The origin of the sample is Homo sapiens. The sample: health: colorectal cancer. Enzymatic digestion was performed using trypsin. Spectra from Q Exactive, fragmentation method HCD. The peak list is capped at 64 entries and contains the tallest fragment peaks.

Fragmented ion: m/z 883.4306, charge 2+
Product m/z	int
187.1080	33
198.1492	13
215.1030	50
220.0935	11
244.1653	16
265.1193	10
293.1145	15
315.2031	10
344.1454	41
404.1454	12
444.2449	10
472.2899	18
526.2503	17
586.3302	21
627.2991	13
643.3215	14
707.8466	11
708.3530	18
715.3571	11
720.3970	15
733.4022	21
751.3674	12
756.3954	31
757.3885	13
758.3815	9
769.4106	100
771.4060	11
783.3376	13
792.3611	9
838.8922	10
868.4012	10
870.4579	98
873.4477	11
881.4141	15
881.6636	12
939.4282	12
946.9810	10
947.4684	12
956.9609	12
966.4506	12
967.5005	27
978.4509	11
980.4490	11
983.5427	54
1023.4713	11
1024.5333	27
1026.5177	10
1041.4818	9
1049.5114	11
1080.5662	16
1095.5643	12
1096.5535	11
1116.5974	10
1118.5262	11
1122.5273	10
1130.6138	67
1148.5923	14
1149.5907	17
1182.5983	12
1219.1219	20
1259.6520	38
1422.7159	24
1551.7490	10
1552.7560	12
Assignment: AE(me)EYEFLTPVEEAPK
Conf.: 0.90
Modified residues: methylation on E2; Chemical formula: C81H120N16O28; Error: +0.5 ppm; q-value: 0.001; Protein's organism: Homo sapiens; Order not fixed by the main ion series: A1-E2, P9-E11, P14-K15
Explained peaks: a2 187.1080, b2 215.1030, y2 244.1653, int EY-CO 265.1193, int EY 293.1145, y3 315.2031, b3 344.1454, y4 444.2449, int PVEEA 526.2503, y7 769.4106, y8 870.4579, y9 983.5427, y10 1130.6138, y11 1259.6520, y12 1422.7159, y13 1551.7490, y13 M+1 1552.7560